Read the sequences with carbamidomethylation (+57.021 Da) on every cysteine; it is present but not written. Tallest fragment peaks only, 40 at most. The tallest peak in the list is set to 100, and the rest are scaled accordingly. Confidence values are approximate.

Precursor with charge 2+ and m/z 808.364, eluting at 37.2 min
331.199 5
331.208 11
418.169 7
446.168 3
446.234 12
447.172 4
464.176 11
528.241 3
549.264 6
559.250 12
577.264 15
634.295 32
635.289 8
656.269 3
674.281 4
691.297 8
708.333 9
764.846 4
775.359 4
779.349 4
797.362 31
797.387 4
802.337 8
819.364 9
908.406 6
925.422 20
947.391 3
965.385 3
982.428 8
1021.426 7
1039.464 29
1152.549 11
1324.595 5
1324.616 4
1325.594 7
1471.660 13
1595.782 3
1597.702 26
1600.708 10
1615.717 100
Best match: SGFGDLNQYGMDGVR
Confidence: 99%
Molecular formula: C68H102N20O24S; Calculated monoisotopic mass: 1614.7097 Da; Explained intensity: 80%; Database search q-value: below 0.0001; Observed mass: 1614.713 Da
Peak labels:
m/z 1615.72: prec
m/z 634.30: y6
m/z 797.36: y7
m/z 1039.46: b10
m/z 925.42: y8
m/z 577.26: b6
m/z 1471.66: y13
m/z 559.25: b6-H2O
m/z 446.23: y4
m/z 1152.55: y10
m/z 331.21: y3
m/z 464.18: b5
m/z 819.36: b8
m/z 691.30: b7
m/z 982.43: b9
m/z 802.34: b8-NH3
m/z 1325.59: y12 isotope
m/z 1021.43: b10-H2O
m/z 549.26: a6
m/z 908.41: y8-NH3
m/z 1324.60: y12
m/z 674.28: b7-NH3
m/z 764.85: y14++
m/z 779.35: y7-H2O
m/z 446.17: b5-H2O
m/z 965.39: b9-NH3

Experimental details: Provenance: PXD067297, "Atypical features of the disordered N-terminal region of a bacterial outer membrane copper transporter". Derived from Caulobacter vibrioides NA1000. Sample conditions: strain: NA1000; medium: PYE. Proteins were subjected to digestion with trypsin. Recorded on timsTOF Pro.